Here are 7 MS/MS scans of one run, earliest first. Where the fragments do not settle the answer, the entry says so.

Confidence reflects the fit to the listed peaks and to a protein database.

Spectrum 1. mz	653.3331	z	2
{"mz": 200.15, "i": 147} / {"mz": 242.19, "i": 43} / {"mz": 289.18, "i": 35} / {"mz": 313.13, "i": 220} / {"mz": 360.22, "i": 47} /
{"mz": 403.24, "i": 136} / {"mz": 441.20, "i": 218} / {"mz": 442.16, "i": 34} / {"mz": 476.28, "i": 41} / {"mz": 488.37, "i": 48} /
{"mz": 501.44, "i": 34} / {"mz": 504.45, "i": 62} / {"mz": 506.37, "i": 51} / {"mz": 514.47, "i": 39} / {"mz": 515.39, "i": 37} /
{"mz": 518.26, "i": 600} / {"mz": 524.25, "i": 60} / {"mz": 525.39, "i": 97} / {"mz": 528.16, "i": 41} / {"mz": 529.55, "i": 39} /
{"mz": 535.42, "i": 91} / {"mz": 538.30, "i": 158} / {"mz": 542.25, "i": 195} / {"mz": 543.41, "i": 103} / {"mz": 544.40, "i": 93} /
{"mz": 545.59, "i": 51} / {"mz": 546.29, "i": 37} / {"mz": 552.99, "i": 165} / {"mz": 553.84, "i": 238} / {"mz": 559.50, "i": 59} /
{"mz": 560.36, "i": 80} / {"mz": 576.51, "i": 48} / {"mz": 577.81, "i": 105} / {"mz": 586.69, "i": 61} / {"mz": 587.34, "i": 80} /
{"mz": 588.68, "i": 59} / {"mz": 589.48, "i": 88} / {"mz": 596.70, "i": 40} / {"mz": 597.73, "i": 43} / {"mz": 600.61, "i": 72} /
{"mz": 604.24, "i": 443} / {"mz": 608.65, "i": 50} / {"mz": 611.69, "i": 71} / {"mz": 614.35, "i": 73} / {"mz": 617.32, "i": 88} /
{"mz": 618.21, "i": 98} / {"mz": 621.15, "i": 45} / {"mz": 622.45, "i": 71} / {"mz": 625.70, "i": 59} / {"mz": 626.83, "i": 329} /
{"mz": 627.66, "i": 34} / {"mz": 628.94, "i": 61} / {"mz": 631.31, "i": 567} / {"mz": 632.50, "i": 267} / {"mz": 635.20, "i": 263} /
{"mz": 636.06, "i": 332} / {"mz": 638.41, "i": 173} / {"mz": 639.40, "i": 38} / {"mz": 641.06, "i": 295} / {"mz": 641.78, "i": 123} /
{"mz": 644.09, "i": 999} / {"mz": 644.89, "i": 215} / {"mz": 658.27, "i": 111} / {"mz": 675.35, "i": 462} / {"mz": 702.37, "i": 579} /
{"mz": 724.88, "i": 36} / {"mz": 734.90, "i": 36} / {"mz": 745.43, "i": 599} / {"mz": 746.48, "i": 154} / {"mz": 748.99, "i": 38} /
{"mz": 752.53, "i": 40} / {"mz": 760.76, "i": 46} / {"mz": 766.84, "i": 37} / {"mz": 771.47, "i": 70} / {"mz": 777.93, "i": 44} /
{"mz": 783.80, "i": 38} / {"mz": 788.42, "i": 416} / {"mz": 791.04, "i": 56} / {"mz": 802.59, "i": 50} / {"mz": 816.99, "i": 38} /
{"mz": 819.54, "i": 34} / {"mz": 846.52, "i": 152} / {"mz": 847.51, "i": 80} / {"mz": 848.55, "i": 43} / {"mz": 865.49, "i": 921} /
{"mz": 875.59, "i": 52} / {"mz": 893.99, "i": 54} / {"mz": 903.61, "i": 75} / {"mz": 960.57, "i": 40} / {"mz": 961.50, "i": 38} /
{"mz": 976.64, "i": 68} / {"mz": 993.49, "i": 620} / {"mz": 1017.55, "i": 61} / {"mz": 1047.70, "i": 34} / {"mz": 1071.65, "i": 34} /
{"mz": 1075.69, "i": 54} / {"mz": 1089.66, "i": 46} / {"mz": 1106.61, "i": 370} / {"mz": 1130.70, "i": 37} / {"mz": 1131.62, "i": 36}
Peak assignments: y2 +NR (289.18), y3 +N (403.24), y4 +D (518.26), y5 +I (631.31), y6 +A (702.37), y7 +Y (865.49), y8 +Q (993.49), y9 +I (1106.61), y9++ (553.84), y10++ +A (589.48), b2 +(cam)-AA (200.15), b3 +I (313.13), b4 +Q (441.20), b5 +Y (604.24), b6 +A (675.35), b7 +I (788.42), b9 +DN (1017.55), y5-NH3 (614.35), b5-NH3 (587.34), b6-NH3 (658.27), b7-NH3 (771.47), p-H2O++ (644.09), b4 13C (442.16), y5 13C (632.50)
Possible peptides: {"(cam)-AAIQYAIDNNR": "more likely than not, 75%"}

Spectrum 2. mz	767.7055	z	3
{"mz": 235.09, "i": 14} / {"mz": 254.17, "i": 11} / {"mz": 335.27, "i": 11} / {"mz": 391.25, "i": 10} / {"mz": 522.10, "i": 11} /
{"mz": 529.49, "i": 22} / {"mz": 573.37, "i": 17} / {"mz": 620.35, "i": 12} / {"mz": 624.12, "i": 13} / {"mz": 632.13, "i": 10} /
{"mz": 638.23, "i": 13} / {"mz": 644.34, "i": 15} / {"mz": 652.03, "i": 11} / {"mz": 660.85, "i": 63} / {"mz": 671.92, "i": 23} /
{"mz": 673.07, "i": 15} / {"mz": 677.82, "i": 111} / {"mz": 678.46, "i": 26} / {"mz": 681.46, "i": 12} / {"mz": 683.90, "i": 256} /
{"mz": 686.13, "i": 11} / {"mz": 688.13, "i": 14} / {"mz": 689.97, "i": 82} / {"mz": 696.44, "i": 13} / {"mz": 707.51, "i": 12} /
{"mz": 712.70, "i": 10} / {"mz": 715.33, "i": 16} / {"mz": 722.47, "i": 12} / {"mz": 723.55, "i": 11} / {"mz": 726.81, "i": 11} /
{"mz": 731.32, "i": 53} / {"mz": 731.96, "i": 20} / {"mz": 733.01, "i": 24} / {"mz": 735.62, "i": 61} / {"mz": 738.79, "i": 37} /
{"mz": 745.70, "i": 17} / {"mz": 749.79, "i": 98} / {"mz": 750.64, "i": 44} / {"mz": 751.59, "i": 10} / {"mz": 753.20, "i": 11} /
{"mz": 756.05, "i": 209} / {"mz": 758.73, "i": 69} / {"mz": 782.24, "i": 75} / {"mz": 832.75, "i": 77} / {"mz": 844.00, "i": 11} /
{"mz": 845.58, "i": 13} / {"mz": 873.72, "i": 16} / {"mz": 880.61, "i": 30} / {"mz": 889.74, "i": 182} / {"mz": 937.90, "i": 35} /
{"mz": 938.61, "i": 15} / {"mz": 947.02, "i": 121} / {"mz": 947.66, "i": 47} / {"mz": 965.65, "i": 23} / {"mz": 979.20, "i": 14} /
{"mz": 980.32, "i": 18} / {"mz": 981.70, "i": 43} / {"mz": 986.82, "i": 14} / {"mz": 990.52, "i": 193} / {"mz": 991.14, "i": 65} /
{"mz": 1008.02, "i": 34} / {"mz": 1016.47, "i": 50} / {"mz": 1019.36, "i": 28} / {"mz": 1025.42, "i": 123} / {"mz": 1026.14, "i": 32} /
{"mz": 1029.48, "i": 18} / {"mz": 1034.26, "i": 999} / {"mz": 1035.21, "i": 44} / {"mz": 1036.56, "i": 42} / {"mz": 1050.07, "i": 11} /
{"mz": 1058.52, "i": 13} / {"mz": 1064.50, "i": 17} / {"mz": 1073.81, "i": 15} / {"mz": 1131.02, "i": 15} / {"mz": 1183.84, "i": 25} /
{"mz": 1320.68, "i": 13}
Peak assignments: y4 (529.49), y16++ (889.74), y17++ +N (947.02), y18++ +S (990.52), y18+++ (660.85), y19++ +S (1034.26), y19+++ (689.97), y20+++ +F (738.79), y18-H2O++ (981.70), y19-H2O+++ (683.90), y19-H2O++ or y19-NH3++ (1025.42)
Possible peptides: {"SFSSNNTTTN(deam)TSSNNVDILKR": "about even, 45%", "SFSSNN(deam)TTTNTSSNNVDILKR": "less likely, 25%", "SFSSN(deam)NTTTNTSSNNVDILKR": "less likely, 15%", "SFSSNNTTTNTSSNN(deam)VDILKR": "less likely, 5%"}
The fragments leave the site open.

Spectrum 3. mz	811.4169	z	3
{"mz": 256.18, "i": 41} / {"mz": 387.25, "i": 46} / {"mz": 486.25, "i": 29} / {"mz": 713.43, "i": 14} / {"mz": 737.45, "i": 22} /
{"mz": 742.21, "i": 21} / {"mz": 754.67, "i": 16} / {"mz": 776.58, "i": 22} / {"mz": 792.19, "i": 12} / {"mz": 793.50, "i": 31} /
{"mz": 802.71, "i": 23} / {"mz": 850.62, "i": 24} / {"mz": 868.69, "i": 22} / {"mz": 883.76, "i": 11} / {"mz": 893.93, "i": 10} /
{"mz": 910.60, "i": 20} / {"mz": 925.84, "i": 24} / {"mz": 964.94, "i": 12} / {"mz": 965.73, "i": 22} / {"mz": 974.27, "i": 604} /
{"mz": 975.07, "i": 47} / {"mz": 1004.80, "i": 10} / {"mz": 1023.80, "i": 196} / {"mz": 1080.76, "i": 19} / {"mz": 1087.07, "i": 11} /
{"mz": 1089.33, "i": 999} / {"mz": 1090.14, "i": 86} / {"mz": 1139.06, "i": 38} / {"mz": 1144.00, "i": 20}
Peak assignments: y6 (737.45), y7 +I (850.62), y15++ (868.69), y16++ +N (925.84), y17++ +P (974.27), y18++ +V (1023.80), y19++ +M (1089.33), b2 +(cam)-VV (256.18), b3 +M (387.25), b4 +V (486.25)
Possible peptides: {"(cam)-VVMVPNTPTEKDDVIAENYLK": "more likely than not, 80%"}

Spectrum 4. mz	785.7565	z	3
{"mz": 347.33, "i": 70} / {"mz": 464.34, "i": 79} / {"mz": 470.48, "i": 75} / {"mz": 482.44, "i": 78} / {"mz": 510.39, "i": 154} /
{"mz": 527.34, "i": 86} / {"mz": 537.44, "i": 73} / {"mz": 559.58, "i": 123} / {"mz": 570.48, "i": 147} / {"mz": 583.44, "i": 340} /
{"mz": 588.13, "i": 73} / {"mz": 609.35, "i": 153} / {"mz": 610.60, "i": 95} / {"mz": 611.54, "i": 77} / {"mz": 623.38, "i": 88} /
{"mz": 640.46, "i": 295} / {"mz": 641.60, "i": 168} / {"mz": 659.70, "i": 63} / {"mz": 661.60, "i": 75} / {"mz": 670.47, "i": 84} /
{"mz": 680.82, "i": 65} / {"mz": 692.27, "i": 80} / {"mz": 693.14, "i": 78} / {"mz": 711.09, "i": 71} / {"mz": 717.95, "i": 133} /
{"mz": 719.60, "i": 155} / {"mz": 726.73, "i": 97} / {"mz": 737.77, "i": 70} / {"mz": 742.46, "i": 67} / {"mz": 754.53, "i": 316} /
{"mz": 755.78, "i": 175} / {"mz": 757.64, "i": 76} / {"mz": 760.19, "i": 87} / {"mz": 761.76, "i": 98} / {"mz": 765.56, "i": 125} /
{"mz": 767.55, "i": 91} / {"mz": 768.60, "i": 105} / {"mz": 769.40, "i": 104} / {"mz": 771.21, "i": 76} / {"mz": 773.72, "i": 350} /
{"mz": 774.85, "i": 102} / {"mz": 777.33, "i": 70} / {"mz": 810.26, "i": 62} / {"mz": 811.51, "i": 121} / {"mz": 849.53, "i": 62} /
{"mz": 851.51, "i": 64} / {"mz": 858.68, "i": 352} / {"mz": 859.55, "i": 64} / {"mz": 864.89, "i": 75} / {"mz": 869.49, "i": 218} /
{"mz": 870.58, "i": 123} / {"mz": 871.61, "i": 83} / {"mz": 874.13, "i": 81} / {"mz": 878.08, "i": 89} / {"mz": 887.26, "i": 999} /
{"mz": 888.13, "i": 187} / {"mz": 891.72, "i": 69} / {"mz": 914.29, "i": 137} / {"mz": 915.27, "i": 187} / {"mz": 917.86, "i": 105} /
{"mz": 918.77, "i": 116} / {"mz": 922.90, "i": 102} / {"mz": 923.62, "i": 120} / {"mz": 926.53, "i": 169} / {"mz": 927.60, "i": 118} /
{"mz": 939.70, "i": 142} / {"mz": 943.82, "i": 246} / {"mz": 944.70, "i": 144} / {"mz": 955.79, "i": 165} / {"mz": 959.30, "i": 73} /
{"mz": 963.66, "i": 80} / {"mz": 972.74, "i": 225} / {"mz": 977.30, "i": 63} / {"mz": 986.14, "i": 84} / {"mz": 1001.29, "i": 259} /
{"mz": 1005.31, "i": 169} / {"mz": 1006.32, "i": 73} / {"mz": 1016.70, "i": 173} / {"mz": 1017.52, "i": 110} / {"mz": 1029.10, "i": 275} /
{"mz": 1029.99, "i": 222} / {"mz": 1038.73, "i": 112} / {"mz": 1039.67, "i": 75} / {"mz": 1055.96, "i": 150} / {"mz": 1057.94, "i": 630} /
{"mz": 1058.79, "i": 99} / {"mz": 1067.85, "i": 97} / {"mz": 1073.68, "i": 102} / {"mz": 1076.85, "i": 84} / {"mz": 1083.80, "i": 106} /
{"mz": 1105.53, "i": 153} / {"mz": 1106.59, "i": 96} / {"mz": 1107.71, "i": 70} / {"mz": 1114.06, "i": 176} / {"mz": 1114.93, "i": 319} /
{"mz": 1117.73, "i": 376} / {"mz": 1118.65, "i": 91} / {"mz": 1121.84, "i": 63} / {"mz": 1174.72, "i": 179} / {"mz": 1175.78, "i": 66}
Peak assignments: y3 +TVK (347.33), y5 +HV (583.44), y7 +GN (754.53), y8 +D (869.49), y9 +F (1016.70), y10 +T (1117.73), y10++ (559.58), y16++ (858.68), y17++ +I (915.27), y18++ +D(cam) (1001.29), y19++ +I (1057.94), b4 (527.34), b5 +I (640.46), b8 +PSD (939.70), b8++ (470.48), b9 +V (1038.73), b10++ +T (570.48), b16++ (887.26), b17++ +H (955.79), b18++ +V (1005.31), y8-H2O (851.51), y16-H2O++ (849.53), b4-NH3 (510.39), b12++ or b18+++ (670.47), y8 13C (870.58), y9 13C (1017.52), b9 13C (1039.67), y10 13C (1118.65)
Possible peptides: {"KIID(cam)IPSDVTVTFDGNHVTVK": "less likely, 30%", "(cam)-KIIDIPSDVTVTFDGNHVTVK": "less likely, 20%", "K(cam)IIDIPSDVTVTFDGNHVTVK": "less likely, 20%"}
The fragments leave the site open.

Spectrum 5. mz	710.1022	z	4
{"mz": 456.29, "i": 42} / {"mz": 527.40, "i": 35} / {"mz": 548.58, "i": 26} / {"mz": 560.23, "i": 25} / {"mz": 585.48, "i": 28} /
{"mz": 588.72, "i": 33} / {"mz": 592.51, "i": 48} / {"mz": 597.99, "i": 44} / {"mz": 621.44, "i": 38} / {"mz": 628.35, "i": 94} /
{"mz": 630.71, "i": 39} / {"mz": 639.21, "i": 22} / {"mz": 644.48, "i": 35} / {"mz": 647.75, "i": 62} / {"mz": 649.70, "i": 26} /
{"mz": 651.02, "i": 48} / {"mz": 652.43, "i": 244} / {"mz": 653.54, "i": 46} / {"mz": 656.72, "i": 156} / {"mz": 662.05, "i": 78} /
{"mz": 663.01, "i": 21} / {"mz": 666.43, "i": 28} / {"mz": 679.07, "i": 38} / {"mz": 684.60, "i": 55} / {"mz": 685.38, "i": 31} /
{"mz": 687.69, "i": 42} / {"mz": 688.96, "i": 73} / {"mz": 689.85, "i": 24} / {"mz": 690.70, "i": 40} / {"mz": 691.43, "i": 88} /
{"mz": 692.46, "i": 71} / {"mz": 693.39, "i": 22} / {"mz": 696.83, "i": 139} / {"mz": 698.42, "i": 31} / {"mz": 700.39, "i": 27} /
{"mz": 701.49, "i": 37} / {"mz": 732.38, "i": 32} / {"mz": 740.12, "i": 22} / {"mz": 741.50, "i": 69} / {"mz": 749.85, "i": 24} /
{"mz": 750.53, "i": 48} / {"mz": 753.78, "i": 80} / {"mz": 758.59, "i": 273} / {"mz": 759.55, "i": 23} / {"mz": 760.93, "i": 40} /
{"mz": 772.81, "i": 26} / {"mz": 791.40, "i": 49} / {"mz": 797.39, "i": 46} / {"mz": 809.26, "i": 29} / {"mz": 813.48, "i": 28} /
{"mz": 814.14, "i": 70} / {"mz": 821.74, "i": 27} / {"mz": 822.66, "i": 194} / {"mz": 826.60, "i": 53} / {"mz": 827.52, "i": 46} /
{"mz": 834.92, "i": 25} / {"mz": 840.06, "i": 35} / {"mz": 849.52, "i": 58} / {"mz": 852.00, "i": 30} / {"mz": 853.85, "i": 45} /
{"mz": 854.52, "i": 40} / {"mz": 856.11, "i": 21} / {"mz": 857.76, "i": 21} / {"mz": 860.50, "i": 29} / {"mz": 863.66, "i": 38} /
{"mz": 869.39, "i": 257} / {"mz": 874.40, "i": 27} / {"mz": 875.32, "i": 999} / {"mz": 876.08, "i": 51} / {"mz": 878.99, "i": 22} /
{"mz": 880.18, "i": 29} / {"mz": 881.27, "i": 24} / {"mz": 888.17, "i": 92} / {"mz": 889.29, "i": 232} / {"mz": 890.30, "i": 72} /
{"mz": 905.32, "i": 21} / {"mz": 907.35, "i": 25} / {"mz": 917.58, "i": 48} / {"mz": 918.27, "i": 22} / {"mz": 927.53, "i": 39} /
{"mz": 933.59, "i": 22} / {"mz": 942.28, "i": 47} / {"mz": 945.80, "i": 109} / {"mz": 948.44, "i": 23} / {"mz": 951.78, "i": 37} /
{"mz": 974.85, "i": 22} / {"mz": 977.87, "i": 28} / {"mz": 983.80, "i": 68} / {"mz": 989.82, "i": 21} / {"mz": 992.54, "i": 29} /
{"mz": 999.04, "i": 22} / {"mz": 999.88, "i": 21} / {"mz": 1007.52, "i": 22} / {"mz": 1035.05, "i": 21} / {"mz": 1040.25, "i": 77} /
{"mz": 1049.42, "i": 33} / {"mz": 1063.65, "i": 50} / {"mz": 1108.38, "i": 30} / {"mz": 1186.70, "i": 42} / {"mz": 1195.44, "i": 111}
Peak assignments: y4 (456.29), y6 +TA (628.35), y8 +LL (854.52), y14++ (758.59), y15++ +Q (822.66), y16++ +M (888.17), y17++ +D (945.80), y22++ (1195.44), y24+++ +PH (875.32), b9 (948.44)
Possible peptides: {"TLPHPGFPTDMQSQMMALLLTAN(deam)GHK": "highly likely, 90%"}

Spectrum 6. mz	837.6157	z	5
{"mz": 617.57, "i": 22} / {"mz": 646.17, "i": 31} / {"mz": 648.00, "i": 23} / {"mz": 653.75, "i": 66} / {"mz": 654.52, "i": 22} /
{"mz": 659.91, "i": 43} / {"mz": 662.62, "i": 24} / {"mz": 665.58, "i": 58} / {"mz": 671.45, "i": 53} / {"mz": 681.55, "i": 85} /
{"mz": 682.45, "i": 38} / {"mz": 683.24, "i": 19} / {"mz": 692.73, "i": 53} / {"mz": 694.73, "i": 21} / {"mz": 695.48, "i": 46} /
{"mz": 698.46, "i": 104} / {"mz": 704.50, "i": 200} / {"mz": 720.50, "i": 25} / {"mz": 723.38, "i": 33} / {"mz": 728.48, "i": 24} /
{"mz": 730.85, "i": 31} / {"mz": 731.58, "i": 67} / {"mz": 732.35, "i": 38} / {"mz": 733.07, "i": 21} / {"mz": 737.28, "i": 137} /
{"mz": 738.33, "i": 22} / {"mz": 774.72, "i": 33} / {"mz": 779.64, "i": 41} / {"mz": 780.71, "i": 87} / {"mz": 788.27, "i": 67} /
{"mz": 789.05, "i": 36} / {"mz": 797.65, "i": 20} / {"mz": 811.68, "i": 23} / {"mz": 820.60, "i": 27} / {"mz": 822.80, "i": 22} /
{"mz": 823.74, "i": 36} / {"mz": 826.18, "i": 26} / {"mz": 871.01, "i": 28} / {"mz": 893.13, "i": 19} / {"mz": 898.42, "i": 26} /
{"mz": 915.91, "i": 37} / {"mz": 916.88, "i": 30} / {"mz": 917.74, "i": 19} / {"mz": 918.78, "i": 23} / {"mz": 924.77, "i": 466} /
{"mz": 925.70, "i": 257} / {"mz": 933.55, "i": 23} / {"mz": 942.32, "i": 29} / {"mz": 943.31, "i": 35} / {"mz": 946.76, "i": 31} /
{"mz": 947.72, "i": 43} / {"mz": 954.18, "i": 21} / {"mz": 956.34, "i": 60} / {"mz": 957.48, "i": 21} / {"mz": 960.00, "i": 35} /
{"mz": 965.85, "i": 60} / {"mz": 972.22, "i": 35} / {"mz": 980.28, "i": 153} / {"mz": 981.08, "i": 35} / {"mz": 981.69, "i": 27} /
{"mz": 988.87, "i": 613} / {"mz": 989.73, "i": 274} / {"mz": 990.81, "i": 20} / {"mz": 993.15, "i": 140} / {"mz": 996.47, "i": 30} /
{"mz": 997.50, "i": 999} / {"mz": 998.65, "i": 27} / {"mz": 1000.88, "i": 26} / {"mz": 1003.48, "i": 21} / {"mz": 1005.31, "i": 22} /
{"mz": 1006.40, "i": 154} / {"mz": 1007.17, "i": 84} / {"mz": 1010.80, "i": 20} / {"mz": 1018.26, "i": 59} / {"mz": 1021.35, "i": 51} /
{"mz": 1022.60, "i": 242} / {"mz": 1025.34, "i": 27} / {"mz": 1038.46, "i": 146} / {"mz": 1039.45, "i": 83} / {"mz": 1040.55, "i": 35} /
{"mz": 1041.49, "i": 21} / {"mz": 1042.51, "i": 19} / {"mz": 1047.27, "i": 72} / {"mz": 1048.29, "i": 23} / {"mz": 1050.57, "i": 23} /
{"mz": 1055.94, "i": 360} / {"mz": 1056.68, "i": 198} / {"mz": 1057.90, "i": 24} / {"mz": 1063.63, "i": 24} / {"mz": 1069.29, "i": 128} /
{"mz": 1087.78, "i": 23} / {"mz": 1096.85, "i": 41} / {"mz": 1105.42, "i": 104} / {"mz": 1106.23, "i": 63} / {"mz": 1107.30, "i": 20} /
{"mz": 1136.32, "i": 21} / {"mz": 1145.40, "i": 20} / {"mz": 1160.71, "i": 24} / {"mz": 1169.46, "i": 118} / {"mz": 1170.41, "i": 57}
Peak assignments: y11++ (681.55), y15++ (924.77), y16++ +Q (988.87), b18++ (1006.40), b19++ +V (1055.94), b20++ +V (1105.42), b21++ +Q (1169.46), b7-NH3 or b20+++ (737.28)
Possible peptides: {"VTN(deam)SITHNISQNEDKISQVVQWSNVAMEIADKWQNR": "less likely, 20%", "VTNSITHNISQNEDKISQVVQWSNVAMEIADKWQN(deam)R": "less likely, 20%", "VTNSITHN(deam)ISQNEDKISQVVQWSNVAMEIADKWQNR": "less likely, 15%", "VTNSITHNISQNEDKISQVVQWSN(deam)VAMEIADKWQNR": "less likely, 10%"}
The fragments leave the site open.

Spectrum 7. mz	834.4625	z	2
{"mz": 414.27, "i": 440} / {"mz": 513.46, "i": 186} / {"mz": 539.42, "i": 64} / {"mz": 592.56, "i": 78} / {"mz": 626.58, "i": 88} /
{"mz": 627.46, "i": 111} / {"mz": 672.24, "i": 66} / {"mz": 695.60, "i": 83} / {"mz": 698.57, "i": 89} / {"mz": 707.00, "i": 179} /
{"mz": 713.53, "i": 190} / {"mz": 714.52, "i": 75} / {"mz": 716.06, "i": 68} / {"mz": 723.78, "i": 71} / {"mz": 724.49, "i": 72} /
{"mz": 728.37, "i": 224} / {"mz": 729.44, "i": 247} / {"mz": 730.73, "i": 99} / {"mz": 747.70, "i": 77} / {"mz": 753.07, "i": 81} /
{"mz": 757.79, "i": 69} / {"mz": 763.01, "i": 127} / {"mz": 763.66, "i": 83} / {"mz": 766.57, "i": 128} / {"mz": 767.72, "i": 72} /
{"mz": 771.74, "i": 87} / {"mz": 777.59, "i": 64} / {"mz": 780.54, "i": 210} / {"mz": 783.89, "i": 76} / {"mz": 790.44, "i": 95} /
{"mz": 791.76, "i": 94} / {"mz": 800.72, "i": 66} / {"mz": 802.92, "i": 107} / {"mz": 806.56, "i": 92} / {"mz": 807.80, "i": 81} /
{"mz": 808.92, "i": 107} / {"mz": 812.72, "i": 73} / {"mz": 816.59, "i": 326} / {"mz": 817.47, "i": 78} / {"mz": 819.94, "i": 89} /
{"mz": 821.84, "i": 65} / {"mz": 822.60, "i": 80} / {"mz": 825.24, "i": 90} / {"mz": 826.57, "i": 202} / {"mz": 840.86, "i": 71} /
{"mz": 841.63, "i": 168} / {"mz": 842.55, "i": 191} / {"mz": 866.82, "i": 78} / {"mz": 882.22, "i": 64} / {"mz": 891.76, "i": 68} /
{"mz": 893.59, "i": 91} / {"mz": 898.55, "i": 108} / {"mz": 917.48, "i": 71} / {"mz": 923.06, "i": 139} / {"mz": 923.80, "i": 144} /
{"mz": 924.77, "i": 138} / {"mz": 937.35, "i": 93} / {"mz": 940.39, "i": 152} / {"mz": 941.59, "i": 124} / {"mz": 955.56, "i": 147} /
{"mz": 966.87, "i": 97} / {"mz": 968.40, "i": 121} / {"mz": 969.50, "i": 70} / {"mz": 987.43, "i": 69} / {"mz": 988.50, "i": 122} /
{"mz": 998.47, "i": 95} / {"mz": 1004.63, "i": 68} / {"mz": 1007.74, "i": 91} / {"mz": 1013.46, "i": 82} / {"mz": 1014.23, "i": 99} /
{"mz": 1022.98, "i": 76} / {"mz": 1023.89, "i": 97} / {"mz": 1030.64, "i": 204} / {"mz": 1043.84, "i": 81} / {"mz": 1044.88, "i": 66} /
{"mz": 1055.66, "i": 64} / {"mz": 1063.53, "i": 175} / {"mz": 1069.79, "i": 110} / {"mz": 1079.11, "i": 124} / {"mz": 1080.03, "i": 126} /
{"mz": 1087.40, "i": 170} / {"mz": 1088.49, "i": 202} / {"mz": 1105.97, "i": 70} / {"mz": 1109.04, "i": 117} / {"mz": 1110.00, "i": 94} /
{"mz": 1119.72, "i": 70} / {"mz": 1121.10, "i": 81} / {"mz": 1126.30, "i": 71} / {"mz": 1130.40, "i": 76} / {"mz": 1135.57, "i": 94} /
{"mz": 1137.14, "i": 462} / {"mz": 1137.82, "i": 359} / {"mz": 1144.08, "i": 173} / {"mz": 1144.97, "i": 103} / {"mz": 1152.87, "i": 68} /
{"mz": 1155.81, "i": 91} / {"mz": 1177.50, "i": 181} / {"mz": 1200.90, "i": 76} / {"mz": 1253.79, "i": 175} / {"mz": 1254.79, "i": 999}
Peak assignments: y4 (414.27), y5 +V (513.46), y6 +L (626.58), y7 +S (713.53), y8 +L (826.57), b8 (729.44), b9 +I (842.55), b10 +L (955.56), b13 +SLV (1254.79), b6-H2O (539.42), y7 13C (714.52)
Possible peptides: {"(+26)-AGLGMTDGILSLVPAAR": "more likely than not, 80%"}

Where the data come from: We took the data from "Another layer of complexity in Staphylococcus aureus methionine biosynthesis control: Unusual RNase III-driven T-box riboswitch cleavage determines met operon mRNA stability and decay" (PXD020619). Sample species: Staphylococcus aureus subsp. aureus str. Newman. Sample details: strain: Newman; material: cells; medium: chemically defined medium without methionine; treatment: methionine addition after methionine deprivation; dose: 10 mM methionine; time: 240 min after methionine addition; method: Orbitrap Elite, label-free. Enzymatic digestion was performed using trypsin. Precursors were fragmented using CID. Fragment tolerance: 0.5 m/z.